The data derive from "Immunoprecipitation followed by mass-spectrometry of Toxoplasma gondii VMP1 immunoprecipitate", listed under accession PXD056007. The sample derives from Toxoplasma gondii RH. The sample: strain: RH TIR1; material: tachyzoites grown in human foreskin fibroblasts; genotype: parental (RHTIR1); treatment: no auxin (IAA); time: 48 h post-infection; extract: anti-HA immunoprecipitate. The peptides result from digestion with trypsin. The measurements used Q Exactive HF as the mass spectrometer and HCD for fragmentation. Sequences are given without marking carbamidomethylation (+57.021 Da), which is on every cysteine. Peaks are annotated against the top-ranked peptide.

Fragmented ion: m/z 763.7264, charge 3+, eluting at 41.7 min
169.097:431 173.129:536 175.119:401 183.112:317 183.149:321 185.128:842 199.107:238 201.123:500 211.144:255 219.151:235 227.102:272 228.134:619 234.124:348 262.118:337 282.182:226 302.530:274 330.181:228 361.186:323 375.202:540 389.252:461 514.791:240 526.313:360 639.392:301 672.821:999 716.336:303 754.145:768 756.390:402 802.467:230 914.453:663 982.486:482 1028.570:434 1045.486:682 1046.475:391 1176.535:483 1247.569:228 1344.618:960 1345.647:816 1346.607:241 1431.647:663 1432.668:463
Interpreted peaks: 175.119 -> y1 +R, 389.252 -> y3 +TL, 526.313 -> y4 +H, 639.392 -> y5 +L, 914.453 -> y7 +CD, 1045.486 -> y8 +M, 1176.535 -> y9 +M, 1247.569 -> y10 +A, 1344.618 -> y11 +P, 672.821 -> y11^2, 1431.647 -> y12 +S, 716.336 -> y12^2, 185.128 -> b2 +AI, 169.097 -> int. PA, 173.129 -> int. VT-CO, 183.112 -> int. VT-H2O, 201.123 -> int. VT, 228.134 -> int. LN, 234.124 -> int. NF-CO, 262.118 -> int. NF, 361.186 -> int. NFV, 375.202 -> int. LNF
Shortlist: {"AILNFVTVSPAMMCDLHTLR": 0.99}
Modifications: only the fixed ones; Chemical formula: C100H165N27O28S3; Theoretical neutral mass: 2288.1480 Da; Intensity explained: 63%; Bond coverage: 11 of 19; Protein: Rhoptry kinase family protein ROP11 (Incomplete catalytic triad) (BN1205_068600, B9Q8A9); Location: 314-333; Observed mass: 2288.157 Da